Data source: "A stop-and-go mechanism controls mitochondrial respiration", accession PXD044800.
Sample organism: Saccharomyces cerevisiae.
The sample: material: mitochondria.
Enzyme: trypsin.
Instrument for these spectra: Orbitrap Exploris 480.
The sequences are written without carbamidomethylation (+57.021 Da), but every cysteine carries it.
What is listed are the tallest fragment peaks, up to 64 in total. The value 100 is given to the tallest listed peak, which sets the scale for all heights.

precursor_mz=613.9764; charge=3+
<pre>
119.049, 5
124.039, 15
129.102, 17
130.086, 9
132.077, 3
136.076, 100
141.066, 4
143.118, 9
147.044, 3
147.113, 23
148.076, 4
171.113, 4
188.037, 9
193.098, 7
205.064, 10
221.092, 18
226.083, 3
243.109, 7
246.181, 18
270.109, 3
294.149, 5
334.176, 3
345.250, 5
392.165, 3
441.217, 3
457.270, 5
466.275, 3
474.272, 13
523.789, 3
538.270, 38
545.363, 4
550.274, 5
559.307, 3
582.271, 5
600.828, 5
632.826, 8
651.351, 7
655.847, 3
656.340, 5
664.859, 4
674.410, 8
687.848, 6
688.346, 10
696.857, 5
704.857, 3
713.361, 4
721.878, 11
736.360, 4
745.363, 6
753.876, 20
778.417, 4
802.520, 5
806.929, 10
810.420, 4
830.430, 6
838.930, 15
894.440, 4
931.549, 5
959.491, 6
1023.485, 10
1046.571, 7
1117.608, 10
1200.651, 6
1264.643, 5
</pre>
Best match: YGLNQM[Oxidation]ADEKESLVVK - 99%
PTMs: oxidation on M6
Formula: C79H130N20O28S
Bond coverage: 13 of 15
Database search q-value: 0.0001
Species: Saccharomyces cerevisiae
Observed mass: 1838.907 Da
Residues whose order the peaks leave open: E9-K10, S12-L13
Fragment matches:
<pre>
119.049, 5 [none]
124.039, 15 [none]
129.102, 17 [y1-H2O]
130.086, 9 [y1-NH3]
132.077, 3 [none]
136.076, 100 [immonium Y]
141.066, 4 [none]
143.118, 9 [internal GL-CO]
147.044, 3 [none]
147.113, 23 [y1]
148.076, 4 [none]
171.113, 4 [internal GL]
188.037, 9 [none]
193.098, 7 [a2]
205.064, 10 [none]
221.092, 18 [b2]
226.083, 3 [none]
243.109, 7 [internal NQ]
246.181, 18 [y2]
270.109, 3 [none]
294.149, 5 [none]
334.176, 3 [b3]
345.250, 5 [y3]
392.165, 3 [none]
441.217, 3 [none]
457.270, 5 [y8-H2O++]
466.275, 3 [y8++]
474.272, 13 [none]
523.789, 3 [y9++]
538.270, 38 [none]
545.363, 4 [y5]
550.274, 5 [none]
559.307, 3 [y10++]
582.271, 5 [none]
600.828, 5 [y11-CH4SO++]
632.826, 8 [y11++]
651.351, 7 [none]
655.847, 3 [none]
656.340, 5 [none]
664.859, 4 [y12-CH4SO++]
674.410, 8 [y6]
687.848, 6 [y12-H2O++]
688.346, 10 [y12-NH3++]
696.857, 5 [y12++]
704.857, 3 [none]
713.361, 4 [none]
721.878, 11 [y13-CH4SO++]
736.360, 4 [none]
745.363, 6 [y13-NH3++]
753.876, 20 [y13++]
778.417, 4 [y14-CH4SO++]
802.520, 5 [none]
806.929, 10 [y15-CH4SO++]
810.420, 4 [y14++]
830.430, 6 [none]
838.930, 15 [y15++]
894.440, 4 [none]
931.549, 5 [y8]
959.491, 6 [none]
1023.485, 10 [none]
1046.571, 7 [y9]
1117.608, 10 [y10]
1200.651, 6 [y11-CH4SO]
1264.643, 5 [y11]
</pre>
Probably mixed in: GM[Oxidation]ENELPFM[Oxidation]K/2 at m/z 614.27, with b2 205.064, y2 294.149, y3 441.217, y4 538.270, y5 651.351, y7 894.440, y8 1023.485